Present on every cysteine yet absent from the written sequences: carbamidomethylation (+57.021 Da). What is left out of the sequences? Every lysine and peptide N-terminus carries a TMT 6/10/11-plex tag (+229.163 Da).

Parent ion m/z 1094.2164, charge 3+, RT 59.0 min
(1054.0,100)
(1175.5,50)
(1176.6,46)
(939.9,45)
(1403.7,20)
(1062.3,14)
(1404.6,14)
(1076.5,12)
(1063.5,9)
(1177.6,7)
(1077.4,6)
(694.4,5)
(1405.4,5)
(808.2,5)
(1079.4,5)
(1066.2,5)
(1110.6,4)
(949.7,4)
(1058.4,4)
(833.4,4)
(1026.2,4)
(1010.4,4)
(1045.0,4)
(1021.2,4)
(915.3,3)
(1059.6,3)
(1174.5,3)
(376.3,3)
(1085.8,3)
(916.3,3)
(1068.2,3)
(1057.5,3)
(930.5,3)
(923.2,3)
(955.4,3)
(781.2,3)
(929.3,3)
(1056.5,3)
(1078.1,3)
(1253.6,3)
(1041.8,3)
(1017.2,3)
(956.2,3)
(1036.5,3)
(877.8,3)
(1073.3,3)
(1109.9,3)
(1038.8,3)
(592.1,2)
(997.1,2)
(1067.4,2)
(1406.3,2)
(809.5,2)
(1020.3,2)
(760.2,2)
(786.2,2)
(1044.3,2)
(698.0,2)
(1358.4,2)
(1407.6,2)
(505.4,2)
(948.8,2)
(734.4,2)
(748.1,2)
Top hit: ELENAEFIPMPDSPSPLSAAFSESEK
Confidence: very high, 99%
Runners-up: none found
Mods: only the fixed ones
Matched intensity: 67%
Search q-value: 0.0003
Organism: Homo sapiens
Measured neutral mass: 3279.627 Da
Order not fixed by the main ion series: E1-A5, P9-M10, P11-D12, S13-A20, S22-E23, S24-K26
Peak assignments:
- y3+, 592.1
- b5+, 786.2
- y5+, 808.2
- y14++, 833.4
- b6+, 915.3
- y16++, 939.9
- y6+, 955.4
- y18++, 1054.0
- b7+, 1062.3
- b7+ iso1, 1063.5
- y8-H2O+, 1079.4
- y19++, 1109.9
- b8+, 1175.5
- b8+ iso1, 1176.6
- b10+, 1403.7
- b10+ iso1, 1404.6

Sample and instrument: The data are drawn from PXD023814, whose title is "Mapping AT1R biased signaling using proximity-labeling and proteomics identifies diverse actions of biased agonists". The biological source of the sample is Homo sapiens. Experimental condition: material: cells (streptavidin-enriched proximity-labeled proteins); genotype: doxycycline-inducible AT1R-APEX overexpression; extract: biotin-streptavidin enrichment; method: TMT multiplexed labeling, Orbitrap. The digesting enzyme was trypsin. Precursor fragmentation: CID. Expect fragment mass errors of up to 0.5 m/z.